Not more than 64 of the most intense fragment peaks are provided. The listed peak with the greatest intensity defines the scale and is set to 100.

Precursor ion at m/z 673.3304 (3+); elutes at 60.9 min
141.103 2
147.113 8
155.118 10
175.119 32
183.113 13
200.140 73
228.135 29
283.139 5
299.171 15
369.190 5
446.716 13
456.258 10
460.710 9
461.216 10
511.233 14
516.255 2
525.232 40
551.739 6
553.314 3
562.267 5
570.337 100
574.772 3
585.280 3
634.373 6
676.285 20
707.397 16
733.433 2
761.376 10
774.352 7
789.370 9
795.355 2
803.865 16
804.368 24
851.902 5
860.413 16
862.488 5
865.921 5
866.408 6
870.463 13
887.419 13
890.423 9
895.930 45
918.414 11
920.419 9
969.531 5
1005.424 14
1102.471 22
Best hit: NIAIGGVQEEVYHPNALR with a calcium ion in place of two protons (+37.947 Da); the site is not settled
Posterior probability: 90%
Taxon: Arabidopsis thaliana
Fragment assignments:
y1 175.12
y5 570.34
y6 707.40
y7 870.46
y8 969.53
y14^2+ 803.87
y15^2+ 860.41
y16^2+ 895.93
b2 228.14
b3 299.17
b9 920.42
y4-17 456.26
y5-17 553.31
y14-17^2+ 795.36
y15-17^2+ 851.90
y16-17^2+ 887.42
a2 200.14
int PNA 283.14
y14^2+ iso1 804.37

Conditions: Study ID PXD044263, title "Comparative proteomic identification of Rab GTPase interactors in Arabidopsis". Organism of origin: Arabidopsis thaliana. Sample details: strain: Col-0; material: roots; treatment: naphthyl acetic acid; dose: 5 µM; time: 3 days after treatment (17 days growth); medium: 0.3x Murashige and Skoog, 1% sucrose, liquid; extract: anti-GFP co-immunoprecipitation of crosslinked microsomes. Cleavage enzyme: trypsin. Measured on Q Exactive.